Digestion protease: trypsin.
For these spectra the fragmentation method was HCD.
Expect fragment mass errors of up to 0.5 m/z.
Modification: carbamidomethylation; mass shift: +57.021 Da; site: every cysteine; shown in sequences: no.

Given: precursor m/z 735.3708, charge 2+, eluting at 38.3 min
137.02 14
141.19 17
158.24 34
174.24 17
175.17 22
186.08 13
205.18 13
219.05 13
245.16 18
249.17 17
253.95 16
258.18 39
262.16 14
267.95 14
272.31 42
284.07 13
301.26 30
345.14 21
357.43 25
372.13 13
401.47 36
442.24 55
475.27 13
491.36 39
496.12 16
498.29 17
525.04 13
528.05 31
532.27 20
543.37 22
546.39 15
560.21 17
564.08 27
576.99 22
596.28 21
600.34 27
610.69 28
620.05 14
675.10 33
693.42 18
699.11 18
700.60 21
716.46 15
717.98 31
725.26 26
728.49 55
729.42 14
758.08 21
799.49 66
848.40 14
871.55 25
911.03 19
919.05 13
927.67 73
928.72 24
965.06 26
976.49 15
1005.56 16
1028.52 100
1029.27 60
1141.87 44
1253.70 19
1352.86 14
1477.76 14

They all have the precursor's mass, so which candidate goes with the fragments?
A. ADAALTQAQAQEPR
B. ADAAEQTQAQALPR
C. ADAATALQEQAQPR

A

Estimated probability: 0.99
Annotated peaks: 175.17 y1+ | 258.18 b3+ | 272.31 y2+ | 301.26 a4+ | 401.47 y3+ | 442.24 b5+ | 543.37 b6+ | 600.34 y5+ | 728.49 y6+ | 729.42 y6+ 13C | 799.49 y7+ | 927.67 y8+ | 928.72 y8+ 13C | 1028.52 y9+ | 1141.87 y10+